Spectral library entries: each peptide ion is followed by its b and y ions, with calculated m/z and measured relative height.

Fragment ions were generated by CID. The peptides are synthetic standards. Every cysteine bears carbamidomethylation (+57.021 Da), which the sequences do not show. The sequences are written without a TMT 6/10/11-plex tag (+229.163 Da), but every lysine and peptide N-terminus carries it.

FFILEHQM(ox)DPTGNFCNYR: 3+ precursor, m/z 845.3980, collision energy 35
338.182	10	y2
377.239	40	b1
452.225	30	y3
508.792	120	b6 2+
524.307	70	b2
564.748	60	y9 2+
572.821	270	b7 2+
612.256	70	y4
622.262	20	y10 2+
637.391	160	b3
646.339	190	b8 2+
695.779	50	y11 2+
703.852	579	b9 2+
750.475	210	b4
752.379	30	b10 2+
759.324	90	y5
802.903	20	b11 2+
828.338	50	y13 2+
873.367	50	y6
879.518	500	b5
888.435	80	b13 2+
930.389	140	y7
949.401	20	y15 2+
961.969	20	b14 2+
1016.577	200	b6
1031.436	50	y8
1041.984	20	b15 2+
1079.478	30	y17 2+
1099.006	50	b16 2+
1128.489	999	y9
1144.635	30	b7
1180.537	40	b17 2+
1243.516	140	y10
1390.551	80	y11
1406.698	30	b9
1518.610	20	y12

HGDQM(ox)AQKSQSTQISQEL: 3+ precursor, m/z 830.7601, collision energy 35
367.229	21	b1
389.203	21	y3
407.689	21	b5 2+
443.208	11	b6 2+
476.235	43	y4
507.237	32	b7 2+
539.278	54	b3
589.319	32	y5
667.336	32	b4
685.866	215	b8 2+
717.378	129	y6
729.382	118	b9 2+
739.407	32	y11 2+
793.411	580	b10 2+
803.436	86	y12 2+
814.372	97	b5
818.425	75	y7
836.927	32	b11 2+
885.409	32	b6
887.451	140	b12 2+
905.457	32	y8
951.481	419	b13 2+
976.501	161	y15 2+
1008.023	999	b14 2+
1013.467	11	b7
1033.516	32	y9
1051.539	225	b15 2+
1062.526	43	y17 2+
1115.568	140	b16 2+
1120.548	32	y10
1477.806	11	y11

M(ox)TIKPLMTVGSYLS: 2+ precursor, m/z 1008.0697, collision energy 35
377.206	10	b1
478.253	20	b2
526.251	10	y5
591.337	30	b3
625.319	10	y6
645.390	140	b7 2+
695.914	220	b8 2+
726.367	30	y7
745.448	430	b9 2+
773.959	300	b10 2+
817.475	460	b11 2+
899.006	989	b12 2+
948.595	200	b4
955.548	999	b13 2+
970.491	20	y9
1067.544	70	y10
1158.732	40	b6
1289.773	70	b7
1390.820	50	b8
1424.802	70	y11
1489.889	30	b9
1537.886	10	y12
1546.910	10	b10
1633.942	10	b11
1638.934	20	y13
1797.005	10	b12

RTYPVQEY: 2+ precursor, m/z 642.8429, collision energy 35
182.081	10	y1
311.124	20	y2
374.221	70	b4 2+
386.271	60	b1
423.755	120	b5 2+
439.182	40	y3
487.785	669	b6 2+
538.251	300	y4
552.306	999	b7 2+
635.304	90	y5
650.382	100	b3
747.435	10	b4
798.367	70	y6
846.503	250	b5
899.415	10	y7
974.562	220	b6
1103.605	40	b7

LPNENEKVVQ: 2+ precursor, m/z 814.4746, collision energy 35
343.254	180	b1
554.350	20	b3
642.372	290	b7 2+
643.351	80	y9 2+
683.393	110	b4
691.906	609	b8 2+
702.471	80	y4
741.440	999	b9 2+
797.435	130	b5
831.514	20	y5
926.478	60	b6
945.557	50	y6
1074.599	20	y7
1188.642	20	y8
1285.695	440	y9
1382.804	10	b8
1481.873	10	b9

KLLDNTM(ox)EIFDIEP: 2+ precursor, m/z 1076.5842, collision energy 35
587.428	10	b1
710.400	60	b8 2+
766.942	70	b9 2+
813.596	10	b3
840.476	100	b10 2+
897.989	619	b11 2+
928.623	80	b4
954.531	360	b12 2+
1019.053	999	b13 2+
1042.666	10	b5
1419.792	10	b8
1532.876	20	b9

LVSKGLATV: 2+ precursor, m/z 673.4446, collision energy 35
343.254	270	b1
442.323	180	b2
443.810	200	b4 2+
472.321	180	b5 2+
502.321	10	y8 2+
528.863	599	b6 2+
529.355	599	b3
564.381	819	b7 2+
614.905	999	b8 2+
817.534	70	y6
886.613	60	b4
904.567	270	y7
943.634	20	b5
1003.635	270	y8
1056.718	20	b6
1127.755	20	b7

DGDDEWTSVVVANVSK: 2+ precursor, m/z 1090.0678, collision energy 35
345.197	130	b1
376.276	220	y1
402.219	40	b2
463.308	360	y2
517.246	440	b3
562.376	150	y3
566.350	20	y9 2+
616.874	10	y10 2+
632.273	999	b4
676.419	320	y4
747.456	669	y5
761.315	420	b5
846.525	789	y6
889.462	40	y14 2+
917.973	50	y15 2+
945.593	559	y7
947.394	470	b6
1044.661	200	y8
1048.442	240	b7
1131.693	330	y9
1135.474	170	b8
1232.741	320	y10
1234.542	549	b9
1333.611	539	b10
1418.820	270	y11
1432.679	380	b11
1503.716	180	b12
1547.863	420	y12
1617.759	90	b13
1662.890	280	y13
1716.828	120	b14
1777.917	20	y14
1803.860	70	b15
1834.938	130	y15

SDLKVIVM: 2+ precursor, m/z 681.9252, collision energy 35
317.202	10	b1
432.229	170	b2
451.789	140	b4 2+
501.323	430	b5 2+
545.313	20	b3
557.865	999	b6 2+
607.400	729	b7 2+
818.537	30	y5
902.571	10	b4
931.621	140	y6
1001.640	20	b5
1046.648	20	y7
1114.724	20	b6

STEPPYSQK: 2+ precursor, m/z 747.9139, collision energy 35
317.202	50	b1
376.276	70	y1
418.250	80	b2
426.245	10	y5 2+
474.771	140	y6 2+
504.334	60	y2
547.292	679	b3
589.816	10	y8 2+
591.366	160	y3
644.345	40	b4
754.430	40	y4
851.482	90	y5
904.461	40	b6
948.535	999	y6
991.493	30	b7
1077.578	40	y7
1119.552	30	b8
1178.625	50	y8

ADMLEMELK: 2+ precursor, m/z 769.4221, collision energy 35
301.207	180	b1
375.225	140	y4 2+
376.276	809	y1
416.234	999	b2
439.746	10	y5 2+
489.360	729	y2
496.288	20	y6 2+
547.275	410	b3
618.402	400	y3
619.322	80	y8 2+
660.359	420	b4
749.443	849	y4
789.401	659	b5
878.485	370	y5
920.442	440	b6
991.570	310	y6
1049.484	839	b7
1122.610	989	y7
1162.569	669	b8
1237.637	260	y8

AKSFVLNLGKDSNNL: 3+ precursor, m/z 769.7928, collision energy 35
301.207	36	b1
329.736	36	b2 2+
373.252	71	b3 2+
446.786	392	b4 2+
447.220	107	y4
496.321	321	b5 2+
545.309	107	y8 2+
552.863	500	b6 2+
562.247	36	y5
602.330	71	y9 2+
609.884	999	b7 2+
658.465	71	b2
666.426	963	b8 2+
694.937	178	b9 2+
708.406	71	y11 2+
745.497	143	b3
873.566	214	b10 2+
892.566	107	b4
919.505	178	y6
931.079	178	b11 2+
974.595	107	b12 2+
976.526	928	y7
991.634	143	b5
1004.086	71	y14 2+
1031.617	250	b13 2+
1088.638	71	b14 2+
1089.610	285	y8
1104.718	107	b6
1203.653	214	y9
1218.761	71	b7
1316.737	71	y10

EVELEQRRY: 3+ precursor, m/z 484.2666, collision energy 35
182.081	62	y1
311.675	999	y4 2+
338.182	62	y2
359.213	94	b1
432.738	968	y6 2+
458.281	125	b2
546.793	94	y8 2+
557.309	62	b7 2+
587.324	593	b3
635.359	62	b8 2+
700.408	125	b4
829.450	312	b5